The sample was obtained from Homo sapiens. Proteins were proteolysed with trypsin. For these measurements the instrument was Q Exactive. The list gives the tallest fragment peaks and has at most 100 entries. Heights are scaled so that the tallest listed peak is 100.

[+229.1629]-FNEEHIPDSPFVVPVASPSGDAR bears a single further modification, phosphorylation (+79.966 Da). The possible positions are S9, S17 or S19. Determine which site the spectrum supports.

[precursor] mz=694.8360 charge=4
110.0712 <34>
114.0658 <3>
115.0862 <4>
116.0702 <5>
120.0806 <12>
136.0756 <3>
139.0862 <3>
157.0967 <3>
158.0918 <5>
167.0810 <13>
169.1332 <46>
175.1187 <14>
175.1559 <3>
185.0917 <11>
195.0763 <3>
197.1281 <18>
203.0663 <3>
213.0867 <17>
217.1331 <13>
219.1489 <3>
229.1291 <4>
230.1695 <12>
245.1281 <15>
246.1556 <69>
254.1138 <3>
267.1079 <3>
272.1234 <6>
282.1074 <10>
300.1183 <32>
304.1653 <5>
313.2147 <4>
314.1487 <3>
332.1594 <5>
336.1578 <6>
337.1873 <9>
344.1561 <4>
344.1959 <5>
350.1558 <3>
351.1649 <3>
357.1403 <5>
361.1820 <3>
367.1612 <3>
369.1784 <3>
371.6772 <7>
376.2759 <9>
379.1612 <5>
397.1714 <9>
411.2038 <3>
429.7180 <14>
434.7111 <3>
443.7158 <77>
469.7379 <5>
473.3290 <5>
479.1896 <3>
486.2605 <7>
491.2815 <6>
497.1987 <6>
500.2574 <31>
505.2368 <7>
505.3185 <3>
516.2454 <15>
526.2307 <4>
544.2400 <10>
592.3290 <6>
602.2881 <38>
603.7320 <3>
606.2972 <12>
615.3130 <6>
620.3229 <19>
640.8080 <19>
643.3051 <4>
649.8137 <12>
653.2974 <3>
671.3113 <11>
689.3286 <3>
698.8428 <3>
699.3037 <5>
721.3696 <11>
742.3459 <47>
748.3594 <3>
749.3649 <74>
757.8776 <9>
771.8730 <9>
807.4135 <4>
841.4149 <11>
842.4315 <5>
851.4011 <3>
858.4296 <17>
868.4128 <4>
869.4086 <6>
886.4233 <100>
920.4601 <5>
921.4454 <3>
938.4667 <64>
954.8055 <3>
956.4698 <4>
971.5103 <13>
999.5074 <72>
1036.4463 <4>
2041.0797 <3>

Putting the modification on S17 matches y5 at 505.2368 and y6 at 602.2881; putting it on S19 does not. The evidence from b9 2+ at 649.8137, b11 2+ at 771.8730 and y10 at 1036.4463 fits S17 and not S9. The modification is on S17: [+229.1629]-FNEEHIPDSPFVVPVAS[+79.9663]PSGDAR.

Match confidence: high, 99%
Annotated peaks: 175.1187 y1; 246.1556 y2; 361.1820 y3; 505.2368 y5; 602.2881 y6; 1036.4463 y10; 491.2815 b2; 620.3229 b3; 749.3649 b4; 886.4233 b5; 443.7158 b5 2+; 999.5074 b6; 500.2574 b6 2+; 606.2972 b8 2+; 649.8137 b9 2+; 771.8730 b11 2+; 158.0918 y1-NH3; 229.1291 y2-NH3; 344.1561 y3-NH3; 671.3113 y7-H3PO4; 336.1578 y7-H3PO4 2+; 742.3459 y8-H3PO4; 371.6772 y8-H3PO4 2+; 841.4149 y9-H3PO4; 938.4667 y10-H3PO4; 469.7379 y10-H3PO4 2+; 868.4128 b5-H2O; 434.7111 b5-H2O 2+; 640.8080 b9-H2O 2+; 689.3286 b10-H2O 2+; 592.3290 a3; 721.3696 a4; 858.4296 a5; 971.5103 a6; 157.0967 internal-SP-CO; 167.0810 internal-SP-H2O; 169.1332 internal-VP-CO; 185.0917 internal-SP; 197.1281 internal-VP; 203.0663 internal-DS; 213.0867 internal-PD; 217.1331 internal-PF-CO; 245.1281 internal-PF; 267.1079 internal-EH; 282.1074 internal-PDS-H2O; 300.1183 internal-PDS; 314.1487 internal-SPF-H2O; 332.1594 internal-SPF; 344.1959 internal-PFV; 357.1403 internal-PSGD; 397.1714 internal-PDSP; 544.2400 internal-PDSPF; 643.3051 internal-PDSPFV; 110.0712 Imm-H; 120.0806 Imm-F; 230.1695 whole tag